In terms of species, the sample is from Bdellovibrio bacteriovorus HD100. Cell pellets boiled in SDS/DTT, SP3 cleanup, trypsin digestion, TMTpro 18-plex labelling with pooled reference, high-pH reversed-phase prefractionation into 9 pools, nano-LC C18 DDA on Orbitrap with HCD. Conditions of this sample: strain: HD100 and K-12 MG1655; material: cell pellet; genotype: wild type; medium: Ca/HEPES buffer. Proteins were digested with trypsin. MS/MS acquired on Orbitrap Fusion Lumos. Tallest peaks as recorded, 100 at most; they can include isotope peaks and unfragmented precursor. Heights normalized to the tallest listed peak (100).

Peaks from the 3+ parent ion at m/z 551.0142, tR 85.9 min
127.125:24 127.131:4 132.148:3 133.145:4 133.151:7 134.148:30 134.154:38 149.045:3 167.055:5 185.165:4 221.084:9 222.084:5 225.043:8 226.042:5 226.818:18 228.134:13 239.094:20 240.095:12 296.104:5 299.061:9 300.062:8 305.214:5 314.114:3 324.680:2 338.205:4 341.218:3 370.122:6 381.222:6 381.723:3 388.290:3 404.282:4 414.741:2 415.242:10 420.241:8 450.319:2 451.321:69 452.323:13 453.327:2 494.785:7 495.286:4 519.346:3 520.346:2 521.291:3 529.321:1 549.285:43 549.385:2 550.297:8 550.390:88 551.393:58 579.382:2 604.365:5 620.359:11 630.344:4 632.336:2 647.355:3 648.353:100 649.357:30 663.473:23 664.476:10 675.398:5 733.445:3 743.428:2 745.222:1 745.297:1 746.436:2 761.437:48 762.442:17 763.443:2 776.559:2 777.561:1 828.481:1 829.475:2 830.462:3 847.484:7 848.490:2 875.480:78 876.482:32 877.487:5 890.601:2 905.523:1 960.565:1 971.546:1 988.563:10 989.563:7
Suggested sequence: [TMTpro]-DEVLNLLVK[TMTpro]
Estimated confidence: secure
Could also be: none
Modifications: a TMTpro tag on the N-terminus and a TMTpro tag on K9
Error: -0.3 ppm
Explained intensity: 65%
Bonds covered: 7 of 8
Protein match: Uncharacterized protein (Bd2369, Q6MKL9)
Protein's organism: Bdellovibrio bacteriovorus
Measured neutral mass: 1650.021 Da
Residues whose order the peaks leave open: L7-V8
Peak labels:
m/z 648.353: b3
m/z 875.480: b5
m/z 451.321: y1
m/z 761.437: b4
m/z 549.285: b2
m/z 134.154: reporter ion
m/z 876.482: b5 isotope
m/z 134.148: reporter ion
m/z 649.357: b3 isotope
m/z 127.125: reporter ion
m/z 663.473: y3
m/z 762.442: b4 isotope
m/z 228.134: int(LN)
m/z 452.323: y1 isotope
m/z 620.359: a3
m/z 664.476: y3 isotope
m/z 988.563: b6
m/z 420.241: b1
m/z 989.563: b6 isotope
m/z 133.151: reporter ion
m/z 847.484: a5
m/z 877.487: b5 2nd isotope
m/z 305.214: tag ion
m/z 630.344: b3-H2O
m/z 133.145: reporter ion
m/z 127.131: reporter ion
m/z 132.148: reporter ion
m/z 733.445: a4
m/z 341.218: int(LNL)
m/z 521.291: a2
m/z 848.490: a5 isotope
m/z 763.443: b4 2nd isotope
m/z 776.559: y4
m/z 890.601: y5
m/z 453.327: y1 2nd isotope
m/z 743.428: b4-H2O
m/z 960.565: a6
m/z 777.561: y4 isotope
m/z 971.546: b6-NH3